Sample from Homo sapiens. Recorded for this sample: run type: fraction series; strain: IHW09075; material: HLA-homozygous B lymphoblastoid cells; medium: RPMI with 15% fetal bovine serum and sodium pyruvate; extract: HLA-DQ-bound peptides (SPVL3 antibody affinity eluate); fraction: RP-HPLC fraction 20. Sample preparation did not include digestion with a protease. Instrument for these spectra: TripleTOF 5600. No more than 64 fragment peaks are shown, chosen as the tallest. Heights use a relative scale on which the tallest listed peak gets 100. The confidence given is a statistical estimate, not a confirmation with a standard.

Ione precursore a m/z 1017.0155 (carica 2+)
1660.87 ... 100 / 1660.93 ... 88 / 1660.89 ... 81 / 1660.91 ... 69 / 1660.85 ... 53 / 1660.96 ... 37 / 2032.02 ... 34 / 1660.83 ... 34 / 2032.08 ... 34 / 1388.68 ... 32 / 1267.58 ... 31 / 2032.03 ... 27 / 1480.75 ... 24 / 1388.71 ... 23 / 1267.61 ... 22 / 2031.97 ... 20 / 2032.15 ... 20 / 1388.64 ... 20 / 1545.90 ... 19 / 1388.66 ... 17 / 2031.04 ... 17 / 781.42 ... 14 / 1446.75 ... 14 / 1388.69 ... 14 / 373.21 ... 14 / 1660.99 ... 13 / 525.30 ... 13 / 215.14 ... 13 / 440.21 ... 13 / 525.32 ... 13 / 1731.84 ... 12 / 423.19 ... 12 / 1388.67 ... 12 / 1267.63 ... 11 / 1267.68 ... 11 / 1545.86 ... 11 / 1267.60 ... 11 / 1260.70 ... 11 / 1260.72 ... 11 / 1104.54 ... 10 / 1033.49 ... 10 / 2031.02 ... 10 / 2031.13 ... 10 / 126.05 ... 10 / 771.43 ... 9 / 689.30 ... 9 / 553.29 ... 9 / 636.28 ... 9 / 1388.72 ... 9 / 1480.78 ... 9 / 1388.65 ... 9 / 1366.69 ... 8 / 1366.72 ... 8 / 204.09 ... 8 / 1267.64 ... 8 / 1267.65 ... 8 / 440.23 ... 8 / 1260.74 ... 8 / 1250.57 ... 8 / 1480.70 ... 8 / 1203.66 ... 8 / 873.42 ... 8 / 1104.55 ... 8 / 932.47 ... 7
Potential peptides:
* LPDNINVYATTAANPRESS, 0.90
Modifications: none
Protein match: Legumain (LGMN, Q99538)
Position in protein: 198-216
Organism: Homo sapiens
Neutral mass: 2032.016 Da
Residues whose order the peaks leave open: L1-N4, T11-A13, N14-S19
Fragment ions: 689.30 (y6); 932.47 (y9); 1033.49 (y10); 1104.54 (y11); 1267.60 (y12); 1366.69 (y13); 1480.70 (y14); 440.21 (b4); 553.29 (b5); 1250.57 (y12-NH3); 423.19 (b4-NH3); 525.30 (a5)